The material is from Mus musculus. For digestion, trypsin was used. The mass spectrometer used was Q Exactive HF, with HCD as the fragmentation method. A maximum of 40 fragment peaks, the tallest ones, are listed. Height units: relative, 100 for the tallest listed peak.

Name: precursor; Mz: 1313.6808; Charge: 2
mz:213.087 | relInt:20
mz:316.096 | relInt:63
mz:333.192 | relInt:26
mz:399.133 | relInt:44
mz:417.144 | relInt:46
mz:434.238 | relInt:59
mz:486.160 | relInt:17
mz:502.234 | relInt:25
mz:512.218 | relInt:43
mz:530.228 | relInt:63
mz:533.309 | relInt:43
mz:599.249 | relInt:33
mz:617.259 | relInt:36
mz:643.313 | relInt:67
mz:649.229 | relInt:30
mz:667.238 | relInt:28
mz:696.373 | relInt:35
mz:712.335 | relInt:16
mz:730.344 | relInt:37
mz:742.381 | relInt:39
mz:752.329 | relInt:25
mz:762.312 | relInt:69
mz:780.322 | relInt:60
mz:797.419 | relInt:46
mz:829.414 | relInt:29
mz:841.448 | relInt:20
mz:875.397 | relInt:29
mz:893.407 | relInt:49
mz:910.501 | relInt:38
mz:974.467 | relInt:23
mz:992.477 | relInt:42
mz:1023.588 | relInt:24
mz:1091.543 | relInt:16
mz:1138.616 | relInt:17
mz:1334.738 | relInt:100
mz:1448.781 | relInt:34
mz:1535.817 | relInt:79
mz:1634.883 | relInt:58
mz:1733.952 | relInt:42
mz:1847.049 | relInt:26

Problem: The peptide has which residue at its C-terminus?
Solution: Lysine, K.

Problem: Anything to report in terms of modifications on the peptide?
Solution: Modifications to report: none.

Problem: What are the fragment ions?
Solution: 333.192 y2 +WK; 434.238 y3 +T; 533.309 y4 +V; 696.373 y5 +Y; 797.419 y6 +T; 910.501 y7 +L; 1023.588 y8 +I; 1138.616 y9 +D; 1334.738 y11 +PV; 1448.781 y12 +N; 1535.817 y13 +S; 1634.883 y14 +V; 1733.952 y15 +V; 1847.049 y16 +I; 667.238 b6; 780.322 b7 +I; 893.407 b8 +I; 992.477 b9 +V; 1091.543 b10 +V; 649.229 b6-H2O; 762.312 b7-H2O; 875.397 b8-H2O; 974.467 b9-H2O; 752.329 a7; 213.087 int PD; 316.096 int PDC; 417.144 int PDCT; 530.228 int PDCTI; 643.313 int PDCTII

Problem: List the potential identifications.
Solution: YSPDCTIIVVSNPVDILTYVTWK - secure

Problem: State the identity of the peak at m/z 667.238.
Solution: The m/z 667.238 peak is b6, meaning the first 6 residues (YSPDCT), charge 1+.

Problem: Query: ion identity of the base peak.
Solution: Peak at m/z 1334.738, assigned y11: the last 11 residues (PVDILTYVTWK), charge 1+.

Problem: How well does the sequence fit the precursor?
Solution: By calculation the m/z is 1313.6773, which means an error of +2.7 ppm.

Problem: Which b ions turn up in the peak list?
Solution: b6, b7, b8, b9 and b10.